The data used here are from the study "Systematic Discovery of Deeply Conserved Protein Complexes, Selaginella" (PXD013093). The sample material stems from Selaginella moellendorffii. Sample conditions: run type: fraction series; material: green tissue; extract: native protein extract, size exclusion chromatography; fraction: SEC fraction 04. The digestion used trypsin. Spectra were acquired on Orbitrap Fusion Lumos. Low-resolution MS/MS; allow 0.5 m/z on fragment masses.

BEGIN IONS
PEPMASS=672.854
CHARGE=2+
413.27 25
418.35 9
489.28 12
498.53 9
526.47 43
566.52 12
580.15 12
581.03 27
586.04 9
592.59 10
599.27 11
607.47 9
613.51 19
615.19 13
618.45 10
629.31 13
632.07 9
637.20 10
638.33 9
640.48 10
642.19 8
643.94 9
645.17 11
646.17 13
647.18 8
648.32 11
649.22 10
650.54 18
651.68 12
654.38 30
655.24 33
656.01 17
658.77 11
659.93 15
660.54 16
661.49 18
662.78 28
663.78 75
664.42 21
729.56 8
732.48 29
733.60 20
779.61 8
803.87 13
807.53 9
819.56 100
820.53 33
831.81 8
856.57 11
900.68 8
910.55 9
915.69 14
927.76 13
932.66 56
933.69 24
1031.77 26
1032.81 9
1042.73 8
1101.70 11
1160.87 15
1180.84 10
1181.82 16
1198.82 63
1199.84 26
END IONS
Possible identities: {"ALEVLSNEADGVK": "99%"}
Bonds covered: 10 of 12
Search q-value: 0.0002
Neutral mass: 1343.693 Da
Order not fixed by the main ion series: A1-L2, G11-V12
Interpreted peaks: 418.35 -> y4, 489.28 -> y5, 618.45 -> y6, 732.48 -> y7, 819.56 -> y8, 932.66 -> y9, 1031.77 -> y10, 1160.87 -> y11, 581.03 -> y11²⁺, 413.27 -> b4, 526.47 -> b5, 613.51 -> b6, 856.57 -> b8, 927.76 -> b9, 1042.73 -> b10, 1198.82 -> b12, 1180.84 -> b12-H2O, 498.53 -> a5, 663.78 -> precursor-H2O²⁺, 820.53 -> y8 iso1, 933.69 -> y9 iso1, 1032.81 -> y10 iso1, 1199.84 -> b12 iso1